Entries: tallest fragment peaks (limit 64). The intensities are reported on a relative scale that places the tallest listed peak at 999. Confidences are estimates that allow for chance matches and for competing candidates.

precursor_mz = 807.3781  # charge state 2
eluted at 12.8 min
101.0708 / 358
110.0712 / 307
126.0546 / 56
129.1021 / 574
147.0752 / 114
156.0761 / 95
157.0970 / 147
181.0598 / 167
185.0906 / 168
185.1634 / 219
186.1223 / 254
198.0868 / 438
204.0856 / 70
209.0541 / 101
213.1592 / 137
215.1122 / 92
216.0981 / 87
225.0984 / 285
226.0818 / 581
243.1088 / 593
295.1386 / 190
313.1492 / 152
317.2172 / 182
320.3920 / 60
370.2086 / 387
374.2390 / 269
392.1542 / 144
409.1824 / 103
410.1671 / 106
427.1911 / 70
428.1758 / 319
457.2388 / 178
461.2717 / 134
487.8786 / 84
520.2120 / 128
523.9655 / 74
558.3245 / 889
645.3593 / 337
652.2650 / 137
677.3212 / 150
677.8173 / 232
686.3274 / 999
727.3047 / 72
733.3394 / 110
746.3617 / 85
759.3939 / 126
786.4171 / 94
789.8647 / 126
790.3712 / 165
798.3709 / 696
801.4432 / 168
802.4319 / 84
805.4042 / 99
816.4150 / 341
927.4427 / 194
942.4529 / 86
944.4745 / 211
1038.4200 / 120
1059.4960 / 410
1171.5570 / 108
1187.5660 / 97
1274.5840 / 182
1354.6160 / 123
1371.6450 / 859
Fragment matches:
- 317.2172: y3
- 374.2390: y4
- 461.2717: y5
- 558.3245: y6
- 645.3593: y7
- 759.3939: y8
- 816.4150: y9
- 944.4745: y10
- 1059.4960: y11
- 1187.5660: y12
- 1274.5840: y13
- 1371.6450: y14
- 686.3274: y14^2
- 243.1088: b2
- 427.1911: b4
- 927.4427: y10-17
- 1354.6160: y14-17
- 677.3212: y14-18^2
- 677.8173: y14-17^2
- 225.0984: b2-18
- 226.0818: b2-17
- 409.1824: b4-18
- 410.1671: b4-17
- 652.2650: b6-18
- 1038.4200: b10-18
- 101.0708: a1
- 215.1122: a2
- 798.3709: prec-18^2
- 157.0970: internal PS-28
- 185.0906: internal PS
- 186.1223: internal GK
- 198.0868: internal SQ-18
- 216.0981: internal SQ
- 295.1386: internal PSQ-18
- 313.1492: internal PSQ
- 370.2086: internal PSGK
- 428.1758: internal PSQD
Proposed peptide: QNPSQDQGNSPSGKGL
Assignment confidence: about even
Alternatives: QNPSQDQGNSPSGKGI (about even)
Leucine and isoleucine cannot be told apart here.
Precursor neutral mass: 1612.742 Da

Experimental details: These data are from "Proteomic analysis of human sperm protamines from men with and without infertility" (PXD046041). The biological material was derived from Homo sapiens. Sample details: material: sperm; extract: acid-extracted protamines, gel bands of protamine 1 and 2. enzyme=chymotrypsin. The mass spectrometer was Orbitrap Fusion Lumos.